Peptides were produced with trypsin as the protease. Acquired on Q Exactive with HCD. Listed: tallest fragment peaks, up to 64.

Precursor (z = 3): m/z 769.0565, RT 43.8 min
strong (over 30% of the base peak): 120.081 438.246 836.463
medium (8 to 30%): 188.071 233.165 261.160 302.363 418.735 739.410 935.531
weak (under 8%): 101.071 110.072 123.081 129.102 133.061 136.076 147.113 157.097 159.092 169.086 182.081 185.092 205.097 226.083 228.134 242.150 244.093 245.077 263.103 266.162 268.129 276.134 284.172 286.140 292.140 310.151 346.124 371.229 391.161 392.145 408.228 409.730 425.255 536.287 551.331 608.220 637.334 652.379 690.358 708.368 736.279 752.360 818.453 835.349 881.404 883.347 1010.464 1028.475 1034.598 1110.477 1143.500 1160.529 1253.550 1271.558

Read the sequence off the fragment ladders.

A precursor at m/z 769.0565 with charge 3+ means a neutral mass of 2304.148 Da.

y series, reading in from the C-terminus, initial value water plus a proton (19.018):
y1 147.113: +128.095 = K
y2 284.172: +137.059 = H
y4 438.246: +154.074 = a gap, perhaps G + P
y5 551.331: +113.085 = L/I
y6 652.379: +101.048 = T
y7 739.410: +87.031 = S
y8 836.463: +97.053 = P
y9 935.531: +99.068 = V
y10 1034.598: +99.067 = V
Last y ion to MH+: 1270.56 = a gap (residues unknown)

Series: b; read from: N-terminus; start: a proton (1.007):
b2 261.160: +260.153 = a gap, perhaps F + L/I
b3 408.228: +147.068 = F
b4 536.287: +128.059 = Q
b5 637.334: +101.047 = T
b6 752.360: +115.026 = D
b7 881.404: +129.044 = E
b8 1028.475: +147.071 = F
b9 1143.500: +115.025 = D
b10 1271.558: +128.058 = Q

Reading, N- to C-terminus: <gap 260.153>FQTDEFDQVVPSTL<gap 154.074>HK (unresolved stretches are given as masses). I and L are not distinguished.

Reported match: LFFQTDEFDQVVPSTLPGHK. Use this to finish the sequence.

The gap of 260.153 is LF, calculated 260.152.
The gap of 154.074 is PG, calculated 154.074.
Peptide mass: 2304.143 Da (calculated).

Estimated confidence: secure
Fragment annotation:
y1 147.11
y2 284.17
y4 438.25
y5 551.33
y6 652.38
y7 739.41
y8 836.46
y8++ 418.74
y9 935.53
y10 1034.60
b2 261.16
b3 408.23
b4 536.29
b5 637.33
b6 752.36
b7 881.40
b8 1028.48
b9 1143.50
b10 1271.56
y1-H2O 129.10
y2-H2O 266.16
y8-H2O 818.45
y8-H2O++ 409.73
b8-H2O 1010.46
b10-H2O 1253.55
a2 233.17
PS-CO internal 157.10
PS internal 185.09
QV internal 228.13
DQ internal 244.09
DE internal 245.08
FD internal 263.10
PST-H2O internal 268.13
FQ internal 276.13
PST internal 286.14
PGH internal 292.14
TDE internal 346.12
FDQ internal 391.16
DEF internal 392.15
Q immonium 101.07
H immonium 110.07
F immonium 120.08